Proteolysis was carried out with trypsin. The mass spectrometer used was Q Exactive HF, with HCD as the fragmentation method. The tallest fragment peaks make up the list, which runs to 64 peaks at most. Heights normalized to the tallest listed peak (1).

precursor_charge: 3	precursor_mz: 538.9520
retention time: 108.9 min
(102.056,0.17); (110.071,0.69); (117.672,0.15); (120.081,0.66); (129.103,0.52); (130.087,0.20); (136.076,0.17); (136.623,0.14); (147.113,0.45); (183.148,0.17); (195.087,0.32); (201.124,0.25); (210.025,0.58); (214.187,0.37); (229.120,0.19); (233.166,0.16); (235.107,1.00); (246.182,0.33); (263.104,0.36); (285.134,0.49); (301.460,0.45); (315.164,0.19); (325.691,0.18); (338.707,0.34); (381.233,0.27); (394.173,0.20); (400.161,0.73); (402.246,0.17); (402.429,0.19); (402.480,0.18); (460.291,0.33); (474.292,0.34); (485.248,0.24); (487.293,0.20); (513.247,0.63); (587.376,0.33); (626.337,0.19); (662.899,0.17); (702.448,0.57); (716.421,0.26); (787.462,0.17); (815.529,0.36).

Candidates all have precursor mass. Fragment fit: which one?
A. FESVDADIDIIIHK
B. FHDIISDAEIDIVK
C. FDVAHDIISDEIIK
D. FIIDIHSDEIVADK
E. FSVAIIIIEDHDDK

Candidate B, FHDIISDAEIDIVK. Matched b and y fragment ions: 1 for A, 10 for B, 2 for C, 1 for D and 2 for E.

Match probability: 99%
Assigned peaks:
m/z 102.056: immonium E
m/z 110.071: immonium H
m/z 120.081: immonium F
m/z 129.103: y1-H2O+
m/z 130.087: y1-NH3+
m/z 147.113: y1+
m/z 246.182: y2+
m/z 285.134: b2+
m/z 400.161: b3+
m/z 474.292: y4+
m/z 485.248: a4+
m/z 513.247: b4+
m/z 587.376: y5+
m/z 626.337: b5+
m/z 716.421: y6+
m/z 787.462: y7+